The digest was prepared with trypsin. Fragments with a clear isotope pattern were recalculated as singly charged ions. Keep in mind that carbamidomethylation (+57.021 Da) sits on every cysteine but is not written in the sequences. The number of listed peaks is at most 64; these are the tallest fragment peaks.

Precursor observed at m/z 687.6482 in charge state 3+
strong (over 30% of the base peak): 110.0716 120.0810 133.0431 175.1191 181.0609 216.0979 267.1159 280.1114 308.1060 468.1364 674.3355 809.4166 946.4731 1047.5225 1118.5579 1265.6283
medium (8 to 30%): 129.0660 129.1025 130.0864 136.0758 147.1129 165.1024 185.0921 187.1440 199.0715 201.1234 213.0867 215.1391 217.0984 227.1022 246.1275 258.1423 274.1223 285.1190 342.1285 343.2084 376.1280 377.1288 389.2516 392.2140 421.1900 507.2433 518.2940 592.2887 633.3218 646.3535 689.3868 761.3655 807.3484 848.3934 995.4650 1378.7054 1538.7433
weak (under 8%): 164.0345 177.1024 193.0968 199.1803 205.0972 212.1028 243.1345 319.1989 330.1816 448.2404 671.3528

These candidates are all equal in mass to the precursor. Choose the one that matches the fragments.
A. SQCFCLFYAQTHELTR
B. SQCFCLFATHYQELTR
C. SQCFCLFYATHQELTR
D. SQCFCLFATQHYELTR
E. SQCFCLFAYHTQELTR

It is B, SQCFCLFATHYQELTR. Counting the matched b and y ions gives 10 for A, 14 for B, 12 for C, 12 for D and 12 for E.

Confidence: very strong
Interpreted peaks:
- 175.1191: y1
- 389.2516: y3
- 518.2940: y4
- 646.3535: y5
- 809.4166: y6
- 946.4731: y7
- 1047.5225: y8
- 1118.5579: y9
- 1265.6283: y10
- 633.3218: y10++
- 1378.7054: y11
- 1538.7433: y12
- 216.0979: b2
- 376.1280: b3
- 761.3655: y12-NH3++
- 199.0715: b2-NH3
- 187.1440: internal LT-CO
- 215.1391: internal LT
- 243.1345: internal EL
- 246.1275: internal CL-CO
- 274.1223: internal CL
- 280.1114: internal CF-CO
- 308.1060: internal CF
- 421.1900: internal FCL
- 468.1364: internal CFC
- 110.0716: immonium H
- 120.0810: immonium F
- 133.0431: immonium C(cam)
- 136.0758: immonium Y